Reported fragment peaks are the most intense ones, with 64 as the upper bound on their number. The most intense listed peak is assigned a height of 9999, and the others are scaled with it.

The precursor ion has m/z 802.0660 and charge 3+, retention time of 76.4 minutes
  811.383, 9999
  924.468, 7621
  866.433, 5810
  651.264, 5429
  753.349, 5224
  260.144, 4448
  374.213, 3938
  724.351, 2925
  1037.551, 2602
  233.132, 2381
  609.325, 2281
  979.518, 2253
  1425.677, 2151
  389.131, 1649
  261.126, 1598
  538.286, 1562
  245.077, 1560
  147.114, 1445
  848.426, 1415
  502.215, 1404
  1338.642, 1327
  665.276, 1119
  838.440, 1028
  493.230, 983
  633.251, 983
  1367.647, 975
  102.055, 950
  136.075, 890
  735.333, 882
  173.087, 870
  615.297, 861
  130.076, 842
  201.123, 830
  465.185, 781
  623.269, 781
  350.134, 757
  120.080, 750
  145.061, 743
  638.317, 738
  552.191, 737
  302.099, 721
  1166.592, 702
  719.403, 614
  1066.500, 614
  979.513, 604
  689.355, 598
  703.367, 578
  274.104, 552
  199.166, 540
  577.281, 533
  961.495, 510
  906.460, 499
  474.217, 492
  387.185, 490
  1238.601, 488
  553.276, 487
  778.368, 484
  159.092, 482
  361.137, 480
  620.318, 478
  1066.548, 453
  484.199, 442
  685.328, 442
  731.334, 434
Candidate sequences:
* M[+15.9949]IIYTDIISGDELLSDAYDLK, 0.99
Modified residues: oxidation on M1 | Calculated monoisotopic mass: 2403.1767 Da | Share of listed intensity explained: 73% | Bond coverage: 15 of 20 | Neutral mass: 2403.176 Da | Stretches of unproven order: M1-I2, Y4-T5, G10-D11, Y18-L20
Fragment matches: E immonium 102.055, Y immonium 136.075, internal SG 145.061, y1 147.114, internal IS 201.123, a2 233.132, internal DE 245.077, b2 261.126, internal SDA 274.104, internal GDE 302.099, internal DAY 350.134, b3 374.213, internal LSDA 387.185, internal SGDE 389.131, internal IYTD 493.230, y4 538.286, y5 609.325, b5-H2O 620.318, b5 638.317, b6-CH4SO 689.355, y6 724.351, b6-H2O 735.333, b6 753.349, y7 811.383, a7 838.440, b7-H2O 848.426, b7 866.433, y8-H2O 906.460, y8 924.468, b8 979.518, y9 1037.551, b9 1066.548, y10 1166.592, b11 1238.601, y12 1338.642, b12 1367.647, y13 1425.677

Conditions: Digested with trypsin.